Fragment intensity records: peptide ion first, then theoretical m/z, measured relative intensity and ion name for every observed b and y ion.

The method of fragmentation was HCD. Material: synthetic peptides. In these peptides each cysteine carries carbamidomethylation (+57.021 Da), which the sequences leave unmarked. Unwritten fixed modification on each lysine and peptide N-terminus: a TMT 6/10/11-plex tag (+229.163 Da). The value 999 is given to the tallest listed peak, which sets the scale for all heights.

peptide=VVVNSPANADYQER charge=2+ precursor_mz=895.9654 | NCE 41
175.119 : 440 <y1>
304.162 : 60 <y2>
329.239 : 999 <b1>
428.307 : 669 <b2>
432.220 : 60 <y3>
527.375 : 270 <b3>
595.283 : 749 <y4>
641.418 : 270 <b4>
710.310 : 50 <y5>
728.450 : 170 <b5>
781.348 : 40 <y6>
895.390 : 30 <y7>
896.540 : 40 <b7>
966.428 : 20 <y8>
1010.583 : 20 <b8>
1063.480 : 110 <y9>
1150.512 : 50 <y10>
1196.647 : 20 <b10>
1264.555 : 60 <y11>
1363.624 : 60 <y12>
1462.692 : 50 <y13>
1616.812 : 10 <b13>

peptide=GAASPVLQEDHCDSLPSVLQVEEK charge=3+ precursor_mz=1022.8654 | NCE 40
287.192 : 180 <b1>
358.229 : 320 <b2>
376.276 : 729 <y1>
429.266 : 470 <b3>
505.318 : 360 <y2>
516.298 : 929 <b4>
613.351 : 70 <b5>
634.361 : 380 <y3>
667.849 : 190 <b11 2+>
712.419 : 999 <b6>
733.429 : 370 <y4>
747.864 : 100 <b12 2+>
805.378 : 320 <b13 2+>
825.503 : 559 <b7>
848.894 : 130 <b14 2+>
861.488 : 240 <y5>
905.436 : 40 <b15 2+>
953.562 : 260 <b8>
974.572 : 240 <y6>
1073.640 : 70 <y7>
1082.604 : 210 <b9>
1160.672 : 100 <y8>
1197.631 : 579 <b10>
1257.725 : 440 <y9>
1334.690 : 40 <b11>

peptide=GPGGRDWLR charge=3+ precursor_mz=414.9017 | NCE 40
175.119 : 999 <y1>
287.192 : 749 <b1>
288.203 : 270 <y2>
327.698 : 120 <b5 2+>
384.244 : 30 <b2>
385.211 : 809 <b6 2+>
401.720 : 10 <y6 2+>
430.230 : 50 <y7 2+>
441.266 : 260 <b3>
474.282 : 509 <y3>
478.251 : 90 <b7 2+>
478.757 : 120 <y8 2+>
498.287 : 190 <b4>
589.309 : 220 <y4>

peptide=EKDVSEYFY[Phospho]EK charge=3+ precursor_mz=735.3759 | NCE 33
358.739 : 40 <b2 2+>
359.213 : 50 <b1>
376.276 : 240 <y1>
416.252 : 999 <b3 2+>
448.212 : 160 <y4 2+>
465.787 : 290 <b4 2+>
505.318 : 170 <y2>
509.303 : 170 <b5 2+>
529.744 : 70 <y5 2+>
573.824 : 669 <b6 2+>
655.356 : 549 <b7 2+>
716.471 : 10 <b2>
728.890 : 350 <b8 2+>
748.348 : 260 <y3>
831.498 : 50 <b3>
850.405 : 130 <b9 2+>
895.416 : 220 <y4>
914.926 : 110 <b10 2+>
923.457 : 50 <y10 2+>
930.566 : 40 <b4>
1017.598 : 20 <b5>
1058.480 : 170 <y5>
1146.641 : 60 <b6>
1187.522 : 20 <y6>
1274.554 : 60 <y7>
1309.704 : 40 <b7>
1373.623 : 110 <y8>

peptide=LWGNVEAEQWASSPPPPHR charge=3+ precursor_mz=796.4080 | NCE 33
175.119 : 100 <y1>
253.645 : 40 <y4 2+>
302.172 : 100 <y5 2+>
343.254 : 80 <b1>
350.698 : 320 <y6 2+>
409.231 : 80 <y3>
506.283 : 190 <y4>
529.334 : 60 <b2>
586.355 : 20 <b3>
603.336 : 260 <y5>
700.389 : 999 <y6>
787.421 : 330 <y7>
799.466 : 290 <b5>
874.453 : 440 <y8>
928.509 : 370 <b6>
945.490 : 370 <y9>
999.546 : 240 <b7>
1128.589 : 250 <b8>
1131.569 : 140 <y10>
1256.647 : 380 <b9>
1259.628 : 20 <y11>

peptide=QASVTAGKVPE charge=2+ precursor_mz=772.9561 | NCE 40
245.113 : 210 <y2>
358.229 : 569 <b1>
429.266 : 320 <b2>
516.298 : 400 <b3>
601.369 : 999 <b8 2+>
615.366 : 300 <b4>
650.903 : 310 <b9 2+>
701.440 : 30 <y4>
716.414 : 230 <b5>
758.461 : 120 <y5>
787.451 : 170 <b6>
829.498 : 60 <y6>
930.546 : 100 <y7>
1029.614 : 50 <y8>
1116.646 : 80 <y9>
1187.683 : 50 <y10>
1201.730 : 30 <b8>

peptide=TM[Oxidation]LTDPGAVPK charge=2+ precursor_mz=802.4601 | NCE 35
331.218 : 100 <b1>
376.276 : 80 <y1>
473.328 : 999 <y2>
478.253 : 40 <b2>
572.397 : 60 <y3>
591.337 : 20 <b3>
643.434 : 20 <y4>
692.385 : 20 <b4>
700.456 : 20 <y5>
797.508 : 380 <y6>
807.412 : 130 <b5>
912.535 : 20 <y7>
961.486 : 10 <b7>
1013.583 : 10 <y8>
1032.523 : 30 <b8>
1131.592 : 20 <b9>

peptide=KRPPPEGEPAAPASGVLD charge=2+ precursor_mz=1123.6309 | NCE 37
247.129 : 150 <y2>
587.428 : 180 <b1>
658.341 : 270 <y7>
723.927 : 200 <b9 2+>
729.378 : 40 <y8>
743.529 : 440 <b2>
759.446 : 859 <b10 2+>
794.964 : 999 <b11 2+>
843.491 : 240 <b12 2+>
879.009 : 290 <b13 2+>
897.468 : 70 <y10>
922.525 : 360 <b14 2+>
951.036 : 819 <b15 2+>
1000.570 : 310 <b16 2+>
1057.112 : 140 <b17 2+>
1163.730 : 230 <b6>
1220.752 : 50 <b7>
1349.794 : 280 <b8>
1503.733 : 80 <y16>
1517.884 : 100 <b10>
1588.921 : 220 <b11>

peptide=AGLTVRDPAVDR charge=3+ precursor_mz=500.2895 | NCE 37
175.119 : 649 <y1>
279.156 : 60 <y5 2+>
290.146 : 40 <y2>
301.207 : 30 <b1>
358.229 : 70 <b2>
389.214 : 30 <y3>
414.269 : 130 <b6 2+>
460.251 : 60 <y4>
464.254 : 20 <y8 2+>
471.313 : 170 <b3>
471.782 : 709 <b7 2+>
514.778 : 10 <y9 2+>
520.309 : 40 <b8 2+>
555.827 : 250 <b9 2+>
557.304 : 999 <y5>
572.361 : 260 <b4>
599.831 : 40 <y11 2+>
605.361 : 110 <b10 2+>
662.875 : 420 <b11 2+>

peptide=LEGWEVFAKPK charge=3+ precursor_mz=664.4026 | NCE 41
343.254 : 230 <b1>
376.276 : 160 <y1>
415.797 : 60 <y3 2+>
451.315 : 90 <y4 2+>
472.297 : 210 <b2>
473.328 : 999 <y2>
524.850 : 120 <y5 2+>
529.318 : 160 <b3>
574.384 : 100 <y6 2+>
638.905 : 40 <y7 2+>
715.398 : 160 <b4>
731.945 : 20 <y8 2+>
759.940 : 230 <b9 2+>
760.456 : 160 <y9 2+>
824.977 : 90 <y10 2+>
830.586 : 70 <y3>
844.440 : 420 <b5>
901.624 : 100 <y4>
943.509 : 230 <b6>
1048.692 : 100 <y5>
1090.577 : 140 <b7>
1147.760 : 40 <y6>
1161.614 : 120 <b8>
1276.803 : 40 <y7>

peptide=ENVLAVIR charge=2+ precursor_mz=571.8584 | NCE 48
175.119 : 849 <y1>
288.203 : 100 <y2>
359.213 : 240 <b1>
387.271 : 40 <y3>
458.309 : 100 <y4>
473.256 : 689 <b2>
571.393 : 60 <y5>
572.324 : 999 <b3>
670.461 : 40 <y6>
685.408 : 759 <b4>
756.445 : 549 <b5>
784.504 : 130 <y7>
855.514 : 50 <b6>

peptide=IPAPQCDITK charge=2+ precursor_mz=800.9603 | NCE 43
343.254 : 999 <b1>
376.276 : 470 <y1>
440.307 : 160 <b2>
477.323 : 689 <y2>
511.344 : 200 <b3>
545.792 : 100 <y7 2+>
581.310 : 20 <y8 2+>
590.407 : 480 <y3>
629.837 : 10 <y9 2+>
705.434 : 210 <y4>
736.456 : 20 <b5>
865.465 : 300 <y5>
993.524 : 60 <y6>
1011.513 : 30 <b7>
1090.576 : 310 <y7>
1161.614 : 60 <y8>
1258.666 : 160 <y9>